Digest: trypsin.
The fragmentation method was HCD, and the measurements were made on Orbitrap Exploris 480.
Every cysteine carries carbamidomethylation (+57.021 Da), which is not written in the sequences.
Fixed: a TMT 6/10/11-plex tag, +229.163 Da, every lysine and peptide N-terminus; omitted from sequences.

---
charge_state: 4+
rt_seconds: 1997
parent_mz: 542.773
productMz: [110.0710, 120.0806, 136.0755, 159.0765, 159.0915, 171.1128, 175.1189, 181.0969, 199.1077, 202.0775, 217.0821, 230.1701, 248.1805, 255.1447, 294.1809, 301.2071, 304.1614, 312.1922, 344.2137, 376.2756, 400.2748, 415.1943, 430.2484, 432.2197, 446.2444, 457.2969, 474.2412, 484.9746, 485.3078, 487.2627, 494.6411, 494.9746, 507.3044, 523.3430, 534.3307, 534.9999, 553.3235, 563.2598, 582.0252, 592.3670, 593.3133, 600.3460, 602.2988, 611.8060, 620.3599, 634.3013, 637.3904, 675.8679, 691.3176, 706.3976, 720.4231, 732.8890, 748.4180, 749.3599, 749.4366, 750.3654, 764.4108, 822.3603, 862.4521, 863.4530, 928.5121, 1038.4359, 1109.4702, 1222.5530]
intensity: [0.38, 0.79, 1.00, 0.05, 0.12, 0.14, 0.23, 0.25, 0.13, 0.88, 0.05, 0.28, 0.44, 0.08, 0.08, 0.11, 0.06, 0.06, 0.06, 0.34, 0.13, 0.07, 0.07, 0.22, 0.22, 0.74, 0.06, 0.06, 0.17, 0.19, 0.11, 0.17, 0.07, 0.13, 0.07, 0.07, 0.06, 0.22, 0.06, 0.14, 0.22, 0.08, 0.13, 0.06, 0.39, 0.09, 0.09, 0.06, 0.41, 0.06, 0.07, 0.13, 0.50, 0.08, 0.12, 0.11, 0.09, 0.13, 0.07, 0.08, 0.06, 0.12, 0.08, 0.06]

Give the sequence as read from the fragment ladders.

At charge 4+, a precursor m/z of 542.773 gives a neutral mass of 2167.063 Da.

Stepping through the y ions from the C-terminus, beginning from water plus a proton (19.018):
y1 175.1189: +156.1011 = R
y2 304.1614: +129.0425 = E
y3 432.2197: +128.0583 = Q
y4 563.2598: +131.0401 = M
y5 634.3013: +71.0415 = A
y6 691.3176: +57.0163 = G
y7 822.3603: +131.0427 = M
y9 1038.4359: +216.0756 = perhaps D + T, or E + S (order unknown)
y10 1109.4702: +71.0343 = A
y11 1222.5530: +113.0828 = L/I
Final y -> MH+: 945.52 = a gap (residues unknown)

b series from the N-terminal end, starting value H+ (1.007):
b1 301.2071: +300.1998 = A with the terminal +229.16
b2 400.2748: +99.0677 = V
b3 457.2969: +57.0221 = G
b4 620.3599: +163.0630 = Y
b5 748.4180: +128.0581 = Q

Joining the ladders at b 748.4180 and y 1222.5530: 198.11 = perhaps P + T (order unknown)

Sequence with mass gaps: AVGYQ[198.11]LA[216.0756]MGAMQER. Any L could be I.

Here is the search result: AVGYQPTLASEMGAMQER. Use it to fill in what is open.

Gap 198.11 -> PT (198.100)
Gap 216.0756 -> SE (216.075)
Total: 2167.060 Da calculated, 2167.063 Da from the precursor.

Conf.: very strong, 99%
Fragment matches:
m/z 136.0755: immonium Y
m/z 175.1189: y1
m/z 230.1701: tag ion
m/z 294.1809: internal-PTL-H2O
m/z 301.2071: b1
m/z 304.1614: y2
m/z 312.1922: internal-PTL
m/z 400.2748: b2
m/z 415.1943: y3-NH3
m/z 432.2197: y3
m/z 457.2969: b3
m/z 563.2598: y4
m/z 592.3670: a4
m/z 620.3599: b4
m/z 634.3013: y5
m/z 691.3176: y6
m/z 720.4231: a5
m/z 748.4180: b5
m/z 822.3603: y7
m/z 928.5121: b7-H2O
m/z 1038.4359: y9
m/z 1109.4702: y10
m/z 1222.5530: y11